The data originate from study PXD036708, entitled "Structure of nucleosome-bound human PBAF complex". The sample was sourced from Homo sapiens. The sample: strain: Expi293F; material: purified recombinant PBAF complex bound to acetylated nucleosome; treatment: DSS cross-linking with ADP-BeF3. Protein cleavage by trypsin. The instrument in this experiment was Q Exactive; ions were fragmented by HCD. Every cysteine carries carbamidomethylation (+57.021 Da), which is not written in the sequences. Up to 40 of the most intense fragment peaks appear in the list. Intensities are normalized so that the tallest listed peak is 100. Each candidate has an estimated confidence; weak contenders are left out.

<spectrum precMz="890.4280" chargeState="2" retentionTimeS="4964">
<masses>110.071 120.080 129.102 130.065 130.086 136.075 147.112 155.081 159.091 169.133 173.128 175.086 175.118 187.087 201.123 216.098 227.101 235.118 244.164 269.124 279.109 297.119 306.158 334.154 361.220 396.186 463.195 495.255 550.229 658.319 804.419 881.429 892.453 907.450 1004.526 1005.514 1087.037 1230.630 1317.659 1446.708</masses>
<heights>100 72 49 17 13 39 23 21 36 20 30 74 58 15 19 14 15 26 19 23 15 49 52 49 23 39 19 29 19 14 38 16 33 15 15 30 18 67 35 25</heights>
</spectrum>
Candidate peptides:
* FWESPETVSQLDSVR (99%)
Formula: C79H118N20O27
Calculated mass: 1778.8475 Da
Share of listed intensity explained: 47%
Backbone bonds with an ion: 7 of 14
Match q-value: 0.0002
Protein's organism: Homo sapiens
Residues the ladder does not order: F1-W2, P5-E6, T7-V8, S9-D12, S13-V14
Assigned peaks:
| m/z | ion |
|---|---|
| 175.118 | y1 |
| 361.220 | y3 |
| 804.419 | y7 |
| 1004.526 | y9 |
| 1230.630 | y11 |
| 1317.659 | y12 |
| 1446.708 | y13 |
| 334.154 | b2 |
| 463.195 | b3 |
| 550.229 | b4 |
| 306.158 | a2 |
| 881.429 | parent-H2O(2+) |
| 173.128 | internal-TV-CO |
| 201.123 | internal-TV |
| 216.098 | internal-SQ |
| 227.101 | internal-PE |
| 120.080 | imm. F |
| 159.091 | imm. W |